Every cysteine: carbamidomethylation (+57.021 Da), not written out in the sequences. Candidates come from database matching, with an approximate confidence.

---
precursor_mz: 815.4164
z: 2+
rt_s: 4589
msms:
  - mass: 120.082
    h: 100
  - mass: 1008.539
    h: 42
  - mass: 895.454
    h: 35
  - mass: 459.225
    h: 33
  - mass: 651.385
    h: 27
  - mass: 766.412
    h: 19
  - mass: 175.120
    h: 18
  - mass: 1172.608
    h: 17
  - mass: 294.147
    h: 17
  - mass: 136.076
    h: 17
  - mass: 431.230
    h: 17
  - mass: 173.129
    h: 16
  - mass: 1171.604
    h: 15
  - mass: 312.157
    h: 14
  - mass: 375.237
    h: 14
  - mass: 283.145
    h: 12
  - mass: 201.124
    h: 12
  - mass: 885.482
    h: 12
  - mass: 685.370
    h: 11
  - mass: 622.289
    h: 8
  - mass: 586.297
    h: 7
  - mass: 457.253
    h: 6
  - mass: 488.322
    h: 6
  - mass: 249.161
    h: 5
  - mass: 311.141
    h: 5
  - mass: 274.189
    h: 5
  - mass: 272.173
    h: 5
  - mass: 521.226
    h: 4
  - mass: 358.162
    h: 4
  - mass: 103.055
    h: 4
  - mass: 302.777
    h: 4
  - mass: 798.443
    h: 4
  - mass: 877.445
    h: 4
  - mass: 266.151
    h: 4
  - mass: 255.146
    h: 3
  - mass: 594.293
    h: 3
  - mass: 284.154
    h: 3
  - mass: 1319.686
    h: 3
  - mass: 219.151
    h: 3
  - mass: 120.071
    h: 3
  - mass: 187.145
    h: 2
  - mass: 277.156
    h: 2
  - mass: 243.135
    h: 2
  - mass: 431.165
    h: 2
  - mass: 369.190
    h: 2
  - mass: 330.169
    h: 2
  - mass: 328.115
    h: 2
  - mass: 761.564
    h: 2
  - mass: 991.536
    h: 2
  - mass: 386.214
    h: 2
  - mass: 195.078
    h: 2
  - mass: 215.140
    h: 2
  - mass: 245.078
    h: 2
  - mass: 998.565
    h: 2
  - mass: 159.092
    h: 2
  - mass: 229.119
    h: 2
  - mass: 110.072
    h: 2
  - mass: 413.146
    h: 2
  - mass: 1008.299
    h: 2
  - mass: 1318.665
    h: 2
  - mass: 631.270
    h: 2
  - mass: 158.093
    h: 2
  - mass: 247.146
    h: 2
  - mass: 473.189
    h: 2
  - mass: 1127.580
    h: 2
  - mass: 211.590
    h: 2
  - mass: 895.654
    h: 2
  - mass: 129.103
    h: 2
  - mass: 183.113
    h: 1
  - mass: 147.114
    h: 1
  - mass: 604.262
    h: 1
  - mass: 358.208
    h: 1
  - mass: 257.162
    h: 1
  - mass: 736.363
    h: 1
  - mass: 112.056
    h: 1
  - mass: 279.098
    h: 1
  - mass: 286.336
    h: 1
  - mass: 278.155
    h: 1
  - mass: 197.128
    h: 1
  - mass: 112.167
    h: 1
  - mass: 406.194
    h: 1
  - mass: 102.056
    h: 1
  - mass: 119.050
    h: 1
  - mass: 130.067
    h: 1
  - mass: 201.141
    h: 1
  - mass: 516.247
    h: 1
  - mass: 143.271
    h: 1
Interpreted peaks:
102.056: imm(E)
120.082: imm(F)
136.076: imm(Y)
158.093: y1-NH3
175.120: y1
187.145: internal-LT-CO
195.078: b2-H2O
197.128: internal-LT-H2O
215.140: internal-LT
219.151: internal-VF-CO
243.135: internal-LE
245.078: internal-ED
247.146: internal-VF
249.161: internal-YL-CO
257.162: y2-NH3
274.189: y2
277.156: internal-YL
279.098: internal-DY
283.145: internal-FY-CO
294.147: b3-H2O
311.141: internal-FY
312.157: b3
358.162: internal-LED
358.208: y3-NH3
375.237: y3
431.230: a4
459.225: b4
488.322: y4
521.226: internal-YLED
594.293: a5
622.289: b5
651.385: y5
766.412: y6
877.445: y7-H2O
895.454: y7
1008.539: y8
1171.604: y9
1172.608: y9 13C
1318.665: y10
Likeliest peptide: [Gln->pyro-Glu]-QTVFYLEDYLTVR (confident)
Molecular formula: C77H112N16O23
Precursor error: +5.9 ppm
Share of listed intensity explained: 76%
Neutral mass: 1628.818 Da
Residues the ladder does not order: Q1-V3
Probably co-isolated: SIEWDLEDLDETISIVEANPR [z=3] - b2 201.124, y2 272.173, b3 330.169, y3 386.214, y4 457.253, b4 516.247, y5 586.297, b5 631.270, y6 685.370, y8 885.482, y9 998.565

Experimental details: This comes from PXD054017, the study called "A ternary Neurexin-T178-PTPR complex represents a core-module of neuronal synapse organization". Species in the dataset: Mus musculus and Rattus norvegicus. Proteins were digested with trypsin. Fragmentation method: HCD.